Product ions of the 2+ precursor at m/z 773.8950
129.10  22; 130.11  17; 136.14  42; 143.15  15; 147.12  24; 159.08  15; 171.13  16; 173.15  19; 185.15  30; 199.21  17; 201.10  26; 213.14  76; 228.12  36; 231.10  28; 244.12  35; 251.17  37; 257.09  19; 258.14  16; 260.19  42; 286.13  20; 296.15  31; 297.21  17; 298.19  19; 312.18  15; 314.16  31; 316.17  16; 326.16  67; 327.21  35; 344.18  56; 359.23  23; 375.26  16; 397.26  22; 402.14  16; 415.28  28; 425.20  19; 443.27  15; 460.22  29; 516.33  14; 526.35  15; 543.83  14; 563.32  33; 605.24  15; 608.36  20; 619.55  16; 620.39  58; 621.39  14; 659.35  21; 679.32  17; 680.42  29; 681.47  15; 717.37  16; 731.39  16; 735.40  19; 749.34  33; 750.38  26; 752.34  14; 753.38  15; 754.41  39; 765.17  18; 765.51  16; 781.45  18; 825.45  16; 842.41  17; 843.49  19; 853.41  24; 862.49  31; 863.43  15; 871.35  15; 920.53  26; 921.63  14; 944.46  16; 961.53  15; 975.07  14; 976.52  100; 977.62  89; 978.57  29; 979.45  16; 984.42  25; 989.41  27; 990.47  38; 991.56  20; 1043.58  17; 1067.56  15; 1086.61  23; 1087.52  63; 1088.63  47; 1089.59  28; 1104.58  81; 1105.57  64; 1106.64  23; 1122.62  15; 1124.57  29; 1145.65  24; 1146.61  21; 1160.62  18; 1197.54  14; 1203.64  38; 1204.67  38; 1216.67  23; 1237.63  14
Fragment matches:
y1: 147.12
y2: 260.19
y3: 375.26
y5: 563.32
y6: 620.39
y7: 749.34
y8: 862.49
y9: 976.52
y10: 1104.58
y11: 1203.64
b2: 231.10
b3: 344.18
b4: 443.27
y1-H2O: 129.10
y7-H2O: 731.39
b2-H2O: 213.14
b3-H2O: 326.16
b4-H2O: 425.20
b7-NH3: 781.45
a3: 316.17
a4: 415.28
prec-H2O^2: 765.17
y6 iso1: 621.39
y8 iso1: 863.43
y10 iso1: 1105.57
Shortlist:
  ETLVQNLEGGMDIK (prob. 0.99)
Mods: none
Formula: C65H111N17O24S
Monoisotopic mass: 1545.7709 Da
Precursor mass error: +3.0 ppm
Matched intensity: 35%
Bond coverage: 11 of 13
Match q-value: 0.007
Protein: CARDB domain-containing protein (Nmar_0019, A9A510)
Protein positions: 23-36
Taxon: Nitrosopumilus maritimus

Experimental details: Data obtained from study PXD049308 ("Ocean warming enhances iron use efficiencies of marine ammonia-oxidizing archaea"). This sample is of Nitrosopumilus maritimus SCM1 origin. Sample details: strain: SCM1; material: whole cells; medium: trace metal clean medium with 1 mM ammonia. The proteins were cleaved with trypsin. What were the spectra measured on? Orbitrap Fusion. Low-resolution MS/MS; allow 0.5 m/z on fragment masses.